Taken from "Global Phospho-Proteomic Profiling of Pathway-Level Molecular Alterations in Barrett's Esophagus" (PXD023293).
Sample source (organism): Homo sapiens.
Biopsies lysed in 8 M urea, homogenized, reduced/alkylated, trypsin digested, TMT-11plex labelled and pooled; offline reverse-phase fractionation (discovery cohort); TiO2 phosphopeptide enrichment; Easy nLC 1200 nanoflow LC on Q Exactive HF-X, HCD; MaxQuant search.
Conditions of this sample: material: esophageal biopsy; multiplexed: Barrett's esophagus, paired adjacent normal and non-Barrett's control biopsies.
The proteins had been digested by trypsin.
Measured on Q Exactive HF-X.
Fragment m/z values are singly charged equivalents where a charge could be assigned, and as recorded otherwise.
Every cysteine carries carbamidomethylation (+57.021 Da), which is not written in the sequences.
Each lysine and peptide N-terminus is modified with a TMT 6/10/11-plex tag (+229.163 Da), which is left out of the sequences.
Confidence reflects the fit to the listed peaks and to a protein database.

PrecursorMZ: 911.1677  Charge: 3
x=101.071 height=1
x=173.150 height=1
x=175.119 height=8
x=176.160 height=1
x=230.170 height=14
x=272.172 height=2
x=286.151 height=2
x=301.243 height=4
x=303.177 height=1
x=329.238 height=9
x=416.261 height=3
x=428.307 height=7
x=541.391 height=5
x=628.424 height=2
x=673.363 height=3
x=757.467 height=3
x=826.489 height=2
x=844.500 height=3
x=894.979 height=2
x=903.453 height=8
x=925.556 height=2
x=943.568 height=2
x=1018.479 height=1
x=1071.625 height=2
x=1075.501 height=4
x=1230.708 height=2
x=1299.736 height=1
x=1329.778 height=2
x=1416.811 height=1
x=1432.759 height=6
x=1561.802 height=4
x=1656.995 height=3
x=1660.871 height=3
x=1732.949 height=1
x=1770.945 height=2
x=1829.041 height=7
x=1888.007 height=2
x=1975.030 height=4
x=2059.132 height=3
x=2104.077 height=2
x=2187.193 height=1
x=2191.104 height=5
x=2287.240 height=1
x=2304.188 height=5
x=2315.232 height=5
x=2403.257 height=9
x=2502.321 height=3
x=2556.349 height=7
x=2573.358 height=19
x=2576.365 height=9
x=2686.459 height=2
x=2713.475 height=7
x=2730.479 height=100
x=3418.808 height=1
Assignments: 175.119 y1 +R, 303.177 y2 +Q, 416.261 y3 +I, 673.363 y5 +QE, 903.453 y7 +TE, 1018.479 y8 +D, 1075.501 y9 +G, 1432.759 y10 +K, 1561.802 y11 +E, 1660.871 y12 +V, 1888.007 y14 +VQ, 1975.030 y15 +S, 2104.077 y16 +E, 2191.104 y17 +S, 2304.188 y18 +L, 2403.257 y19 +V, 329.238 b1 +V, 428.307 b2 +V, 541.391 b3 +L, 628.424 b4 +S, 757.467 b5 +E, 844.500 b6 +S, 943.568 b7 +V, 1071.625 b8 +Q, 1299.736 b10 +VE, 1656.995 b11 +K, 1829.041 b13 +GD, 2059.132 b15 +TE, 2187.193 b16 +Q, 286.151 y2-NH3, 826.489 b6-H2O, 925.556 b7-H2O, 301.243 a1, 101.071 imm Q, 230.170 whole tag
Ranked matches:
1. VVLSESVQVEKGDTEQEIQR [0.99]
PTMs: only the fixed ones
Formula: C111[13C]8H201N29[15N]2O41
Precursor error: +0.3 ppm
Matched intensity: 45%
Backbone bonds with an ion: 18 of 19
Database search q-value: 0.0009
Precursor neutral mass: 2730.481 Da
Order not fixed by the main ion series: T14-E15